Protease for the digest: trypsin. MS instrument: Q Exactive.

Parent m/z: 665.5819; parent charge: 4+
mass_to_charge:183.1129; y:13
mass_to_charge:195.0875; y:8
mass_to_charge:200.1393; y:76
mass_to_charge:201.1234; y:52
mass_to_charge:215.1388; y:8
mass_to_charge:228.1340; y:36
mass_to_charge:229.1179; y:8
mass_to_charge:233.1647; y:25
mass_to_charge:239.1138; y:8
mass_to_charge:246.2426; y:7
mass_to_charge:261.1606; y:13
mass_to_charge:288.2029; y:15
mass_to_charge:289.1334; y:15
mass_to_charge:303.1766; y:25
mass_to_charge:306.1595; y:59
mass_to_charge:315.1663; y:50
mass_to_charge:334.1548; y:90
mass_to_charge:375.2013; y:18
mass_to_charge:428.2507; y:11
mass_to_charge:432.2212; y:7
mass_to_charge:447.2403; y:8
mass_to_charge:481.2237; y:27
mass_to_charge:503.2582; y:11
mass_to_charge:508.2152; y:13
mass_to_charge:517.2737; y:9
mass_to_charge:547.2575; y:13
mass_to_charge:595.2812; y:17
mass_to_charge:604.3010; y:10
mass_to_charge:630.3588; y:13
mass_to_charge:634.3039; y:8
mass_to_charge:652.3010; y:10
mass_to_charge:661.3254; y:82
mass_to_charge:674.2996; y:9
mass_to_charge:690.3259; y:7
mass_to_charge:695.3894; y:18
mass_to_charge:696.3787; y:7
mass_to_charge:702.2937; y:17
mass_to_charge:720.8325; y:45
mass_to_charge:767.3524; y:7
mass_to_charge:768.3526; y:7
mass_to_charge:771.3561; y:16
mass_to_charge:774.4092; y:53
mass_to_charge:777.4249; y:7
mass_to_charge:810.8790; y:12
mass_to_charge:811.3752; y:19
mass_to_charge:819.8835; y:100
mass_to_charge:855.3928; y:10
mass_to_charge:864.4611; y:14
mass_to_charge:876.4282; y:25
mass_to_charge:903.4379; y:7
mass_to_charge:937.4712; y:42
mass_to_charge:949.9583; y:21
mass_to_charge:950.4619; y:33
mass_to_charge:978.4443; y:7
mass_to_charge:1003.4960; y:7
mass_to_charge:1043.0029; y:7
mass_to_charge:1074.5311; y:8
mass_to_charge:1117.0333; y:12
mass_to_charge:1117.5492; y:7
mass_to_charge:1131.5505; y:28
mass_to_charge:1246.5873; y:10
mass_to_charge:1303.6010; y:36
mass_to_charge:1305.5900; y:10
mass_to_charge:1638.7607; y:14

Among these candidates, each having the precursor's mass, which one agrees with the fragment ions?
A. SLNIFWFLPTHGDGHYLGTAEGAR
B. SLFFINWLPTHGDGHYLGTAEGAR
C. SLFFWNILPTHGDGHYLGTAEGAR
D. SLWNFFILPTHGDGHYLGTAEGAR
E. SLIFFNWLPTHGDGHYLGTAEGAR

It's A: SLNIFWFLPTHGDGHYLGTAEGAR.

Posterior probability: 99%
Matched peaks: y3 = 303.1766, y4 = 432.2212, y5 = 503.2582, y6 = 604.3010, y7 = 661.3254, y8 = 774.4092, y9 = 937.4712, y10 = 1074.5311, y11 = 1131.5505, y12 = 1246.5873, y13 = 1303.6010, y13^2+ = 652.3010, y14^2+ = 720.8325, y15^2+ = 771.3561, y16 = 1638.7607, y16^2+ = 819.8835, y17^2+ = 876.4282, y18^2+ = 949.9583, y19^2+ = 1043.0029, b2 = 201.1234, b3 = 315.1663, b4 = 428.2507, y16-18^2+ = 810.8790, y16-17^2+ = 811.3752, b2-18 = 183.1129, internal HG = 195.0875, internal LN-28 = 200.1393, internal LN = 228.1340, internal IF-28 = 233.1647, internal TH = 239.1138, internal IF = 261.1606, internal FW-28 = 306.1595, internal FW = 334.1548, internal NIF = 375.2013, internal IFW = 447.2403, internal FWF = 481.2237, internal PTHGD = 508.2152, y18^2+ 13C = 950.4619